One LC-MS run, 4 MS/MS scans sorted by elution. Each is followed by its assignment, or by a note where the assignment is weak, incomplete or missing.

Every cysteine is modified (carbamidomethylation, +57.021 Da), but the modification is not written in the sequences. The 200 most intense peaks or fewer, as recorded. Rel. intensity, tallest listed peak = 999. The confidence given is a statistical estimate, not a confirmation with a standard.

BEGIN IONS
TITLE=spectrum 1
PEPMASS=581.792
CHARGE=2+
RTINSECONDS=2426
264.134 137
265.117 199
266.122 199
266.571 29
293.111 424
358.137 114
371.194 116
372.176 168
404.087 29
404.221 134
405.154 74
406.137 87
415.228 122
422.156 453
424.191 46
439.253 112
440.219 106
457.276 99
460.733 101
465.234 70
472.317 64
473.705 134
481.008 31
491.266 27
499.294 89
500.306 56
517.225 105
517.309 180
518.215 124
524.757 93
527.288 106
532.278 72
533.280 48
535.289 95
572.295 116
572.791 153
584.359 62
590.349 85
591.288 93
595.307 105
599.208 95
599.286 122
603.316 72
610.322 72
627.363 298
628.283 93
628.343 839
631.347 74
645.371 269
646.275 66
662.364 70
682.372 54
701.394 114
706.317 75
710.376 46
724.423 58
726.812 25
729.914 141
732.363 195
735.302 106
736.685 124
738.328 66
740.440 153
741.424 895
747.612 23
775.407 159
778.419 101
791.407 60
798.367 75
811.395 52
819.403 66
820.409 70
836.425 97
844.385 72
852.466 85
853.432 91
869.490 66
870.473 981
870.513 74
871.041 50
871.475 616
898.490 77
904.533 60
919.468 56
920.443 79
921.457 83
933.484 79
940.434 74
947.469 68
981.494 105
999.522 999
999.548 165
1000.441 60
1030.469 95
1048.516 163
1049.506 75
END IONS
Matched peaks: no assignments
Proposed peptide: none found
Observed mass: 1161.569 Da

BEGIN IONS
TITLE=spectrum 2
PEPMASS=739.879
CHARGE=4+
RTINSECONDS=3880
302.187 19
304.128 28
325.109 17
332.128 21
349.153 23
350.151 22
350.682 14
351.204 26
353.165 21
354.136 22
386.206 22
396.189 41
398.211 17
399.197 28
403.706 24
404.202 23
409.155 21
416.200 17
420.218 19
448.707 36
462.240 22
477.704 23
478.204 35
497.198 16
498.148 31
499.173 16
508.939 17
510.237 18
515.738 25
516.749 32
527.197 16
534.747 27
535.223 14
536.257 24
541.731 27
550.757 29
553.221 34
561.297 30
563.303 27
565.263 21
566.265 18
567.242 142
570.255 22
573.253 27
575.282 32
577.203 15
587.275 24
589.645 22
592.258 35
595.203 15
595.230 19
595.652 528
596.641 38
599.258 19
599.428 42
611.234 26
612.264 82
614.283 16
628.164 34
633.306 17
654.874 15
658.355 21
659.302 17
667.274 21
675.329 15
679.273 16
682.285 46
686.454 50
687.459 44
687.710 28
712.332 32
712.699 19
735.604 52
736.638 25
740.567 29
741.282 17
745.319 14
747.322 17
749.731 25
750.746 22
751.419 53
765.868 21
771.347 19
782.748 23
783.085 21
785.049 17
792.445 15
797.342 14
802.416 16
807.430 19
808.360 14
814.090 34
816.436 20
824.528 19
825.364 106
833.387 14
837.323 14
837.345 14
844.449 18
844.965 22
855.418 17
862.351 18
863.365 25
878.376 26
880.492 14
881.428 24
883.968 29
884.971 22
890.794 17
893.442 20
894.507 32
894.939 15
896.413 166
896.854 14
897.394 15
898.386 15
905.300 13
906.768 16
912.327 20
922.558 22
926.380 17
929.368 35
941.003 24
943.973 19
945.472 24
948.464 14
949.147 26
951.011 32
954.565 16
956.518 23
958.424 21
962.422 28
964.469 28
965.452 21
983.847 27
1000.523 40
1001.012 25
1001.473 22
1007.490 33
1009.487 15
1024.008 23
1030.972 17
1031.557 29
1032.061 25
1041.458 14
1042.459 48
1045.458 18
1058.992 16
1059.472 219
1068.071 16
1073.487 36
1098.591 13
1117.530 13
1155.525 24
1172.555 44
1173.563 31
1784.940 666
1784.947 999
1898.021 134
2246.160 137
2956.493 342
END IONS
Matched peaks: NAY internal 349.153, b4 386.206, PGEGH internal 478.204, y15+++ 563.303, b6-NH3 595.230, y16+++ 595.652, y5 599.428, b6 612.264, y6 686.454, y6 isotope 687.459, y18+++ 687.710, y13++ 751.419, y14-NH3++ 807.430, b8-NH3 808.360, b8 825.364, y15++ 844.449, y16-H2O++ 883.968, b9 896.413, y17-NH3++ 941.003, y26+++ 948.464, b10-H2O 1041.458, b10-NH3 1042.459, b20-NH3++ 1058.992, b10 1059.472, b11-NH3 1155.525, b11 1172.555, b11 isotope 1173.563, y16 1784.940, y17 1898.021, y20 2246.160, prec 2956.493
Proposed peptide: LTNGN[-17.0265]EVNAYIPGEGHNLQEHSIVLVR
Confidence: 0.25
Runners-up: LTNGNEVN[-17.0265]AYIPGEGHNLQEHSIVLVR, probability 0.05
Observed mass: 2955.487 Da

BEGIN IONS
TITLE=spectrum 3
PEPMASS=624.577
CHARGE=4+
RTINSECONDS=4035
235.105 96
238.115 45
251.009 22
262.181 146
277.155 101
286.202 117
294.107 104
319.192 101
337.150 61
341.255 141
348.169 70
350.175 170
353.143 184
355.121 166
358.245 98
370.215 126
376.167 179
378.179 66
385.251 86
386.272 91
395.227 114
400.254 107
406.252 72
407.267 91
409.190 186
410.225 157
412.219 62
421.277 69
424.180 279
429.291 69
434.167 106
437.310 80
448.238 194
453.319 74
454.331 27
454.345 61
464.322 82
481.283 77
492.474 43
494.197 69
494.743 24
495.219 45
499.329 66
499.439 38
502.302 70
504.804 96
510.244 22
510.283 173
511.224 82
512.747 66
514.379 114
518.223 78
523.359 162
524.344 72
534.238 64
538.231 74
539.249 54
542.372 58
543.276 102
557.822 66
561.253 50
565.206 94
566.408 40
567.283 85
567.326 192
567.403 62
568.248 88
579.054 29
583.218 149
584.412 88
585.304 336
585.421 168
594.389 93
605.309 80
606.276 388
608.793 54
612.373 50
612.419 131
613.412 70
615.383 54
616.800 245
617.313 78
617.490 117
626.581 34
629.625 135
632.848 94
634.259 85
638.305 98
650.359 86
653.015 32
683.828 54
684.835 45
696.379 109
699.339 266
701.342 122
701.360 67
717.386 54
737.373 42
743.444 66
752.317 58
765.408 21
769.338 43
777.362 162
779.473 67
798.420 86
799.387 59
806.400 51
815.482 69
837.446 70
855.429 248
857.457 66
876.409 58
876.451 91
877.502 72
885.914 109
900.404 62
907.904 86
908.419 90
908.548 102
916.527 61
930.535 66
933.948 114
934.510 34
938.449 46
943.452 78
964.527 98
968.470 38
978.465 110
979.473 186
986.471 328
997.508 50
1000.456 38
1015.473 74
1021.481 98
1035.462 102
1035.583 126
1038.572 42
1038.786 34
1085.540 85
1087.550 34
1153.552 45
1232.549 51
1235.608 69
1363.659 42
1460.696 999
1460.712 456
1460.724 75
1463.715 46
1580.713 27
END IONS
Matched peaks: b5-H2O++ 262.181, y3 319.192, AD[-18.0106]AP internal 337.150, b3 341.255, y6++ 350.175, PSAD[-18.0106] internal 353.143, PMF internal 376.167, PSAD[-18.0106]A internal 424.180, b4-NH3 437.310, y4 448.238, b4 454.345, b5-H2O 523.359, b5-NH3 524.344, y10++ 543.276, b12-H2O++ 557.822, y5-H2O 567.283, a6 584.412, y5 585.304, b6-H2O 594.389, PMFVM internal 606.276, b6 612.419, y11++ 616.800, y6 699.339, b8-NH3 779.473, y7 798.420, y8 855.429, b10 964.527, y9-H2O 968.470, y9 986.471, y20++ 1021.481, b11 1035.583, y10 1085.540, y12 1363.659, y13 1460.696
Proposed peptide: KVIISAPSAD[-18.0106]APMFVMGVNHETAK
Confidence: 0.30
Runners-up: KVIISAPS[-18.0106]ADAPMFVMGVNHETAK, probability 0.30; KVIIS[-18.0106]APSADAPMFVMGVNHETAK, probability 0.20
Observed mass: 2494.279 Da

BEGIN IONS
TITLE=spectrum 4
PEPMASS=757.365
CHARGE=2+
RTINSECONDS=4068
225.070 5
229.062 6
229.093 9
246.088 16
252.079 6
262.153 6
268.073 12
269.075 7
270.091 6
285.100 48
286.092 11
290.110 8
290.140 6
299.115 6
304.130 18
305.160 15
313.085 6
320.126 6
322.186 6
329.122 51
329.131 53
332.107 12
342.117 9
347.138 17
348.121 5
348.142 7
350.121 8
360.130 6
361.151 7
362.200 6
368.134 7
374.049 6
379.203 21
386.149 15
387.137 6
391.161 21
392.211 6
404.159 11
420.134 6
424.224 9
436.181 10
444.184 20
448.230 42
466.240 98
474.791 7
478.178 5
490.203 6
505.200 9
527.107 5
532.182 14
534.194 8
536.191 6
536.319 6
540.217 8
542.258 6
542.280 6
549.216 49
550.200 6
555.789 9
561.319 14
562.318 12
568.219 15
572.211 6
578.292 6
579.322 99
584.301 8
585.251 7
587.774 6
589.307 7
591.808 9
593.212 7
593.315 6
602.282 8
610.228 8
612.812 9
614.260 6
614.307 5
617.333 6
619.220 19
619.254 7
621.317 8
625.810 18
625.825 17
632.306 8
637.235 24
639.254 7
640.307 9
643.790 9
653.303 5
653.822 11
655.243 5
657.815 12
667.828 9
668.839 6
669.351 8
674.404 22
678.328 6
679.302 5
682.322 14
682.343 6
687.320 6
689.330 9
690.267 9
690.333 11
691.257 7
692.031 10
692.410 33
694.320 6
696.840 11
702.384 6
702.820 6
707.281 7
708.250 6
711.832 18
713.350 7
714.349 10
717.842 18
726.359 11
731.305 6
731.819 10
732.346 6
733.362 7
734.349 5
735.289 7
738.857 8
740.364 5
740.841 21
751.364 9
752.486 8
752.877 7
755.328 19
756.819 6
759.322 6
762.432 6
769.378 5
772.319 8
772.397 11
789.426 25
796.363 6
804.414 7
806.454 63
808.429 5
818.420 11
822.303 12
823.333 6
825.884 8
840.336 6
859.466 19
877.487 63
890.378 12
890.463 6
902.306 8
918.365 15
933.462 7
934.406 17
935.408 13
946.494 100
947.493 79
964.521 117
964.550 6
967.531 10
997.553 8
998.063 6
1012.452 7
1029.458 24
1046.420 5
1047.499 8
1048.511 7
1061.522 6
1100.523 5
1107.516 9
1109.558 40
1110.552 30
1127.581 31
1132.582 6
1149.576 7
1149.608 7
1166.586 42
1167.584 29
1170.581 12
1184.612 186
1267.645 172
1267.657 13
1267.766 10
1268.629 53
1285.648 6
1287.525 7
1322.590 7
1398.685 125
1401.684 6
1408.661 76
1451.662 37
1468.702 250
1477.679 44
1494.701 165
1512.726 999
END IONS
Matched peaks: no assignments
Proposed peptide: unassigned
Observed mass: 1512.715 Da

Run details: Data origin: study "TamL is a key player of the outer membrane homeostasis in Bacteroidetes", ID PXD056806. Sample organism: Flavobacterium johnsoniae. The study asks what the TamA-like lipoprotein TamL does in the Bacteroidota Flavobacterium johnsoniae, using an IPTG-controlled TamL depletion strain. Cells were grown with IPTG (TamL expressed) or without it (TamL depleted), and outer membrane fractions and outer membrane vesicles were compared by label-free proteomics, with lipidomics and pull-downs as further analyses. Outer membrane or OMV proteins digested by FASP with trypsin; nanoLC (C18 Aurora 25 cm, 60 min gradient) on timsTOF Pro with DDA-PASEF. Sample details: medium: CYE medium. The proteins were cleaved with trypsin. The measurements were made on timsTOF Pro.